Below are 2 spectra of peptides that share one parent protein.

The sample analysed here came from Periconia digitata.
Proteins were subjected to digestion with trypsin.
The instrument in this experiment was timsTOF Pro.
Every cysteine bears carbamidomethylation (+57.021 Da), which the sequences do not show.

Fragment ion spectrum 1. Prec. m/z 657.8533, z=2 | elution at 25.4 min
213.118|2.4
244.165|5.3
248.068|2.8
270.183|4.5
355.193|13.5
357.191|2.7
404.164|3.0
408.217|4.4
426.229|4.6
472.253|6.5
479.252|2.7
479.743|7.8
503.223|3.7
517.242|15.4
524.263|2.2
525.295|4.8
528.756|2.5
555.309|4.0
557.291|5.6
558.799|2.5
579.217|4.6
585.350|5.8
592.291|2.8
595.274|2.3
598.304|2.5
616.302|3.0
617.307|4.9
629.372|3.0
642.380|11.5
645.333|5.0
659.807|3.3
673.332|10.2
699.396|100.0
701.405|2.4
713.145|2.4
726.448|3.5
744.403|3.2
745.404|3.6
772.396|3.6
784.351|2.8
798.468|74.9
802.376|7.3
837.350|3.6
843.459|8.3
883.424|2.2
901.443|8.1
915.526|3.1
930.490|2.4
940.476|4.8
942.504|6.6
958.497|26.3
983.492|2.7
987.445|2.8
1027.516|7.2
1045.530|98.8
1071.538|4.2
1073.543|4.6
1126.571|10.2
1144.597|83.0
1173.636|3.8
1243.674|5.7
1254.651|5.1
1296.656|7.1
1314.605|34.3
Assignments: y2 (244.165); int SC (248.068); b3 (270.183); y3-H2O (355.193); b5 (517.242); b6-H2O (598.304); b6 (616.302); y6 (642.380); a7 (645.333); b7 (673.332); y7 (699.396); y8 (798.468); b10 (942.504); y9 (958.497); y10-H2O (1027.516); y10 (1045.530); b11 (1071.538); y11 (1144.597); y12 (1243.674)
Proposed peptides:
#1 AVVSCVGGLVEPK (very high, 99%)

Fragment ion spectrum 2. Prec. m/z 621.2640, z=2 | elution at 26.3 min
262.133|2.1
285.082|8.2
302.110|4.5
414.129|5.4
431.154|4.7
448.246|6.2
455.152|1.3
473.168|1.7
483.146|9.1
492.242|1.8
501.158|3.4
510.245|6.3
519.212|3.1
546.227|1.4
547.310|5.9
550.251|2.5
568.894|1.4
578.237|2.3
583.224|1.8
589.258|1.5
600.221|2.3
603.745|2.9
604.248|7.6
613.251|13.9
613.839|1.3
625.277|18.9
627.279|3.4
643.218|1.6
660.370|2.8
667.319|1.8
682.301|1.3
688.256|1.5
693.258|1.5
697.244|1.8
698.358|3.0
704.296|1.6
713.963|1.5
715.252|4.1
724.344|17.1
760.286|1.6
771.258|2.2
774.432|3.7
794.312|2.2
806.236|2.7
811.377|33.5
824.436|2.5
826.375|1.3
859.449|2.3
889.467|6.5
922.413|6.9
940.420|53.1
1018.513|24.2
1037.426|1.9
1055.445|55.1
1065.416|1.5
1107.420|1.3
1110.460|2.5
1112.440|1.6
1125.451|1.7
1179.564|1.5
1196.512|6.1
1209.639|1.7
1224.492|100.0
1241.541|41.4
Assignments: b2 (302.110); b3 (431.154); y4-H2O (492.242); y5 (625.277); y6 (724.344); y7 (811.377); y8-H2O (922.413); y8 (940.420); y9-H2O (1037.426); y9 (1055.445)
Proposed peptides:
#1 WDESVDFTDK (very high, 99%)

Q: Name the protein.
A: Flavin-containing monooxygenase (PDIGIT_LOCUS897, A0A9W4U2Z8).

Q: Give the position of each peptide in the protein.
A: AVVSCVGGLVEPK (173-185), WDESVDFTDK (207-216).

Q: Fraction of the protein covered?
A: Coverage = 23/629 residues = 4%.